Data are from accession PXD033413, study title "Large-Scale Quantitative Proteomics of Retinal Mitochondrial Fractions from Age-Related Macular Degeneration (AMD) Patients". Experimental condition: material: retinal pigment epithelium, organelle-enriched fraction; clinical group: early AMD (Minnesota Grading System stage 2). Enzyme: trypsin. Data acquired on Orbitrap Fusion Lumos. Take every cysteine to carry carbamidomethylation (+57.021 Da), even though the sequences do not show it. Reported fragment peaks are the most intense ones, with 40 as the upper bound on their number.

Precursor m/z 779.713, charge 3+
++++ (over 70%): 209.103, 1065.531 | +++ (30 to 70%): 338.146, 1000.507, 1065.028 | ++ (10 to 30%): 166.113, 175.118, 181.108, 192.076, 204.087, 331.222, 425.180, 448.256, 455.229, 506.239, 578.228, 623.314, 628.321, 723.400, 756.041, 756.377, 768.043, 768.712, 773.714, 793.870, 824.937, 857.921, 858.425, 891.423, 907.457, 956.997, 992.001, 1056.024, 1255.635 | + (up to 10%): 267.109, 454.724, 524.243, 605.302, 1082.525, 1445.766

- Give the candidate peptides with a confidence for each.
  * AHESVVKSEDFSLPAYMDRR - 99%

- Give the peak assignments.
  y2++ 166.113, y1 175.118, a2 181.108, b4-H2O++ 204.087, b2 209.103, internal-HE 267.109, y2 331.222, b3 338.146, b4 425.180, y7++ 454.724, b5-H2O 506.239, b5 524.243, internal-PAYMD 578.228, b6-H2O 605.302, b6 623.314, y10++ 628.321, y19+++ 756.041, y19+++ M+1 756.377, p-H2O+++ 773.714, y13++ 793.870, y14++ 857.921, y14++ M+1 858.425, y7-NH3 891.423, y15++ 907.457, y16++ 956.997, y17-NH3++ 992.001, y17++ 1000.507, y18-H2O++ 1056.024, y18++ 1065.028, y18++ M+1 1065.531, b10 1082.525, y10 1255.635